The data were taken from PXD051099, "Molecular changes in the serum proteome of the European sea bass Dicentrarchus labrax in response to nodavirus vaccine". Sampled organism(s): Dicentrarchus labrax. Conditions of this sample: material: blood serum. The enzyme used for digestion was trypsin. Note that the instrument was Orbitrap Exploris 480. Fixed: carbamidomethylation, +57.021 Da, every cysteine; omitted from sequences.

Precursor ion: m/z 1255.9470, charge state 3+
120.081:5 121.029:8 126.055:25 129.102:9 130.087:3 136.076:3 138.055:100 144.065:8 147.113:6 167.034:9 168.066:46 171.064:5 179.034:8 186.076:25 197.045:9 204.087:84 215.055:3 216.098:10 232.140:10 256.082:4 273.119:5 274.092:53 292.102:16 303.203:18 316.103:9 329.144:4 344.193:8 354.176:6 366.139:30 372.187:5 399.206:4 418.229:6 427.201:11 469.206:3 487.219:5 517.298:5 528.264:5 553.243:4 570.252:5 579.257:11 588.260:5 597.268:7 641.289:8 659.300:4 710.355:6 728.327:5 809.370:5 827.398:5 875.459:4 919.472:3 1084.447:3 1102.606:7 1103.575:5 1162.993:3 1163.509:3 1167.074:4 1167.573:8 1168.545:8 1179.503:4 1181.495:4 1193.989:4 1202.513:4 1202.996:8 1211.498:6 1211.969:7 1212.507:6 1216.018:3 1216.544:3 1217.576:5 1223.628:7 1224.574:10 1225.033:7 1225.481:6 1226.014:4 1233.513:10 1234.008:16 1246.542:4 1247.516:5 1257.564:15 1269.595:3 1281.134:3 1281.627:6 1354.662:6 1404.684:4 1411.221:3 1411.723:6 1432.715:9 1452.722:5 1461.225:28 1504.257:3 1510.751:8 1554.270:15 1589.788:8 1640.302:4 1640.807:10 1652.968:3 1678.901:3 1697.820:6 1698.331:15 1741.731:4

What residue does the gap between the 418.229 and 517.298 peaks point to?
Observed difference: 99.069. Matching residue: valine (V). Residue mass: 99.068.

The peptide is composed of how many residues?
38 residues long.

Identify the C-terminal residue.
Lysine [K].

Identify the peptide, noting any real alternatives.
GTGGVDTASVGGVFDISNADRLGSSEVDQVQMVVDGVK, 99%

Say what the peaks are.
ion	m/z
imm. F	120.081
y1-H2O	129.102
y1-NH3	130.087
y1	147.113
b3	216.098
b4	273.119
y3	303.203
internal GGVD	329.144
a5	344.193
b5-H2O	354.176
b5	372.187
y4	418.229
b6-H2O	469.206
b6	487.219
y5	517.298
b7-H2O	570.252
b7	588.260
b8-H2O	641.289
b8	659.300
b9-H2O	728.327
b10-H2O	827.398
y8	875.459
y10	1102.606
y22(2+)	1167.074
y22(2+) M+1	1167.573
y23(2+)	1223.628
y24(2+)	1281.134
y24(2+) M+1	1281.627
y25(2+)	1354.662
y27(2+)	1432.715
y28-NH3(2+)	1452.722
y28(2+)	1461.225
y29(2+)	1510.751
y30(2+)	1554.270
y31(2+)	1589.788
y32(2+)	1640.302
y32(2+) M+1	1640.807
y33(2+)	1697.820
y33(2+) M+1	1698.331